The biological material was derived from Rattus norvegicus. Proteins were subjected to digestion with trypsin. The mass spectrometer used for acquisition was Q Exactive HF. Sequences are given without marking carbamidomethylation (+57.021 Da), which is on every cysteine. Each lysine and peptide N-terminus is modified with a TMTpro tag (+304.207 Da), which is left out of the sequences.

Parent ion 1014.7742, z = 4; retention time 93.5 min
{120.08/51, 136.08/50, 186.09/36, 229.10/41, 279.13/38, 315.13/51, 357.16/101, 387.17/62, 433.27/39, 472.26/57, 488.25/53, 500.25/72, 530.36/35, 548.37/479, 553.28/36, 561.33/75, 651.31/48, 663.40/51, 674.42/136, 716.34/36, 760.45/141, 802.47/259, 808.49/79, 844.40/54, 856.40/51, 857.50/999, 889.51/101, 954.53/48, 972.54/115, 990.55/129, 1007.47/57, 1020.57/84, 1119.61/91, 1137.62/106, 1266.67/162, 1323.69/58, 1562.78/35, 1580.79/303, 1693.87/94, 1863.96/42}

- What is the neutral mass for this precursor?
  Computed: 4055.068 Da. Method: (m/z − 1.00728) × 4.

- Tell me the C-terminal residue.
  K, lysine.

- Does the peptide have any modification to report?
  The answer is no.

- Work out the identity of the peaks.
  y(2) +PK (548.37), y(3) +D (663.40), y(4) +P (760.45), y(5) +P (857.50), y(6) +Y (1020.57), y(13) (1863.96), b(1) +Q (433.27), b(2) +Q (561.33), b(3) +L (674.42), b(4) +Q (802.47), b(5) +S (889.51), b(6) +T (990.55), b(7) +F (1137.62), b(8) +E (1266.67), b(9) +G (1323.69), b(11) +QE (1580.79), b(12) +I (1693.87), y(2)-H2O (530.36), b(6)-H2O (972.54), b(7)-H2O (1119.61), b(11)-H2O (1562.78), int. GQ (186.09), int. PM (229.10), int. EGQ (315.13), int. PMQ (357.16), int. PMTG (387.17), int. QPVY (488.25), int. PMTGI (500.25), int. PMQPV (553.28), int. PVYQY (651.31), int. PMQPVY (716.34), F immonium (120.08), Y immonium (136.08)

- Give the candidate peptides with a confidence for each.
  QQLQSTFEGQEIPMTGIPMQPVYQYPPDPK
Confidence in the match: very strong, 99%

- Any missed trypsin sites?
  There are none.